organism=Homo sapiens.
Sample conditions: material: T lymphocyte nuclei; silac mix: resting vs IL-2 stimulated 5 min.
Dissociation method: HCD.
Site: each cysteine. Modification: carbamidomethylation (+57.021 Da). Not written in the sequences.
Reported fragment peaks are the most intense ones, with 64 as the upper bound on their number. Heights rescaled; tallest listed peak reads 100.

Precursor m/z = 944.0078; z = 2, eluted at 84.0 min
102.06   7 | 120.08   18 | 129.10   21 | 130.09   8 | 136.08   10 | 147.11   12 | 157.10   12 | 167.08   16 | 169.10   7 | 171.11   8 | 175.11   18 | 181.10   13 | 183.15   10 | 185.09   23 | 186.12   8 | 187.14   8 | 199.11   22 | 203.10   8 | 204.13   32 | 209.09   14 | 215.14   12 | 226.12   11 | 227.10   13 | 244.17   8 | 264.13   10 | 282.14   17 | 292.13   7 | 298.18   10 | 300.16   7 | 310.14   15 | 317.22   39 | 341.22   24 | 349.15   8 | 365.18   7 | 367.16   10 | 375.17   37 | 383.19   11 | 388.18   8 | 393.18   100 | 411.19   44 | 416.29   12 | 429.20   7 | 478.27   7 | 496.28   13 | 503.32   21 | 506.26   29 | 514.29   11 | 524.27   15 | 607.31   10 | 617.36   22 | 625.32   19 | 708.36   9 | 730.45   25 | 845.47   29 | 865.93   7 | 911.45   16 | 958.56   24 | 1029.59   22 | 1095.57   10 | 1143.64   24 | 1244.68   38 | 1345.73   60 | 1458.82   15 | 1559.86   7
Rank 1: EPTTLTTNALDLNSVLGK
Conf.: very high
Molecular formula: C81H139N21O30
Matched intensity: 62%
Cleavages seen: 16 of 17
Protein: Aminoacyl tRNA synthase complex-interacting multifunctional protein 2 (AIMP2, Q13155)
Location: 97-114
Organism: Homo sapiens
Neutral mass: 1886.001 Da
Stretches of unproven order: E1-P2
Fragment ions: {"102.06": "a1+", "129.10": "y1-H2O+", "130.09": "y1-NH3+", "147.11": "y1+", "171.11": "internal LG", "175.11": "internal TT-CO", "185.09": "internal TT-H2O", "186.12": "y2-H2O+", "187.14": "internal TL-CO", "199.11": "a2+", "203.10": "internal TT", "204.13": "y2+", "209.09": "b2-H2O+", "215.14": "internal TL", "227.10": "b2+", "300.16": "a3+", "310.14": "b3-H2O+", "317.22": "y3+", "388.18": "internal TTNA", "411.19": "b4-H2O+", "416.29": "y4+", "429.20": "b4+", "503.32": "y5+", "514.29": "internal PTTLT", "524.27": "b5-H2O+", "617.36": "y6+", "625.32": "b6-H2O+", "730.45": "y7+", "845.47": "y8+", "911.45": "b9-H2O+", "958.56": "y9+", "1029.59": "y10+", "1143.64": "y11+", "1244.68": "y12+", "1345.73": "y13+", "1458.82": "y14+", "1559.86": "y15+"}